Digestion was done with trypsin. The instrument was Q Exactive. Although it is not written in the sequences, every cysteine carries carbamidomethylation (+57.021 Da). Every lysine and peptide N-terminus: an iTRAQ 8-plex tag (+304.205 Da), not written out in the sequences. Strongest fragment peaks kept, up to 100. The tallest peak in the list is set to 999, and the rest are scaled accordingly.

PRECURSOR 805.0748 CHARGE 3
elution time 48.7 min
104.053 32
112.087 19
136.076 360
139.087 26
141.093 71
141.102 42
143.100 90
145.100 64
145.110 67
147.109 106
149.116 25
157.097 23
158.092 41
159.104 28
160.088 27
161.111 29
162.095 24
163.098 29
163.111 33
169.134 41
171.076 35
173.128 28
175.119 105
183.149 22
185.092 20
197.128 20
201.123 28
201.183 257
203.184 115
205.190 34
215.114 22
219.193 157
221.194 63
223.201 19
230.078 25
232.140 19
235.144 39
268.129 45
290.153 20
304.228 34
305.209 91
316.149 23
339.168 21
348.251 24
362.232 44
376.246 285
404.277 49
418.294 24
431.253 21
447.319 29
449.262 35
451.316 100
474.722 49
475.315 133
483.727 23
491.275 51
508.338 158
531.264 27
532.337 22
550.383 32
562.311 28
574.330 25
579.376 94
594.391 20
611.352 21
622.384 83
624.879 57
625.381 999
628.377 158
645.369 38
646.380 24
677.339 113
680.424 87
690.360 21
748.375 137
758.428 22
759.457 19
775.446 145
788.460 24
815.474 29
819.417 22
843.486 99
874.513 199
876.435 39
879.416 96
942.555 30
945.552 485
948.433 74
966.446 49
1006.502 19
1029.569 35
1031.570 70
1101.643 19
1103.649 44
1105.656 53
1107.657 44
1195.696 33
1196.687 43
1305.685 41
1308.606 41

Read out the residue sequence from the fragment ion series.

The precursor at m/z 805.0748, charge 3+, has a neutral mass of 2412.203 Da.

y ions, from the C-terminus, starting at water plus a proton (19.018):
y1 451.316: +432.298 = K(+304.21)
y2 508.338: +57.022 = G
y3 579.376: +71.038 = A
y4 680.424: +101.048 = T
y5 843.486: +163.062 = Y
y6 942.555: +99.069 = V
End of the y ladder to MH+: 1470.65 = a gap (residues unknown)

We read the b series from the N-terminus, starting from a proton (1.007):
b1 362.232: +361.225 = G with the terminal +304.21
b2 491.275: +129.043 = E
b3 562.311: +71.036 = A
b4 677.339: +115.028 = D
b5 748.375: +71.036 = A
b6 879.416: +131.041 = M
b7 966.446: +87.030 = S
b? 1308.606: +342.160 = a gap (residues unknown)

From b 1308.606, y 942.555 and the neutral mass: 163.06 = Y

Reading, N- to C-terminus: GEADAMS[342.160 Da]YVYTAGK (unresolved stretches are given as masses).

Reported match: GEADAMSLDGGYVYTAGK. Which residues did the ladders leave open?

The gap of 342.160 is LDGG, calculated 342.154.
Whole peptide: calculated 2412.209 Da, measured 2412.203.

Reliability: 0.99
Assigned peaks: 104.05 is immonium M, 136.08 is immonium Y, 230.08 is DGG internal, 305.21 is whole tag, 316.15 is SLD internal, 362.23 is b1, 451.32 is y1, 491.28 is b2, 508.34 is y2, 562.31 is b3, 579.38 is y3, 677.34 is b4, 680.42 is y4, 748.38 is b5, 843.49 is y5, 879.42 is b6, 942.56 is y6, 948.43 is b7-18, 966.45 is b7, 1308.61 is b11